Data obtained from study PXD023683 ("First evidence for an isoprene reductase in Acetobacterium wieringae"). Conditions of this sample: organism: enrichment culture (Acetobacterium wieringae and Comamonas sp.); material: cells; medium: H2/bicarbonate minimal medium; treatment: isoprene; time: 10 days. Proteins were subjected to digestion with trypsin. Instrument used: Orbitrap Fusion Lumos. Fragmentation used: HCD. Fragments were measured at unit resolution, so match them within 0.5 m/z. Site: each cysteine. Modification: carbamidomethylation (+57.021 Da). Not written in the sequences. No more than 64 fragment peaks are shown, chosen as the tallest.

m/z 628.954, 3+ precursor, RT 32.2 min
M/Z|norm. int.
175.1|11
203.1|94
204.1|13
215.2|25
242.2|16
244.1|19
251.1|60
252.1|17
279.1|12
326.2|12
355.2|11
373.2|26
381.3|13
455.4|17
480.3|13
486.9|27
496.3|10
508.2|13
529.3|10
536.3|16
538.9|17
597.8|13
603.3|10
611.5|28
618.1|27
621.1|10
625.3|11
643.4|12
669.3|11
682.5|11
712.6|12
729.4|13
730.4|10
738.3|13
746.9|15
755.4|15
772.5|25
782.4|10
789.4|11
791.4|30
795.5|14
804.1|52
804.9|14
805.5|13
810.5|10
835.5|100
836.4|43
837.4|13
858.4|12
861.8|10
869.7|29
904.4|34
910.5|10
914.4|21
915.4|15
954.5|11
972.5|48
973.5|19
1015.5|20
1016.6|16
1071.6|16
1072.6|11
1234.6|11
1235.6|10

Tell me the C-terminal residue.
That is lysine (K).

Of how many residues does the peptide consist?
Number of residues: 15.

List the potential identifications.
1. FMNEEYVHPIEDYAK	firm, 99%

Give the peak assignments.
{"y7": 835.5, "a2": 251.1, "y13^2": 804.1, "y8": 972.5, "y7 iso1": 836.4, "y8^2": 486.9, "y10^2": 618.1, "y8 iso1": 973.5, "y11^3": 455.4, "y9^2 or y13^3": 536.3, "y9": 1071.6, "y12^2": 746.9, "y3": 381.3, "y6": 738.3, "b2": 279.1, "y5": 625.3, "y10": 1234.6, "y11^2": 682.5, "y9 iso1": 1072.6, "y10 iso1": 1235.6, "y4": 496.3}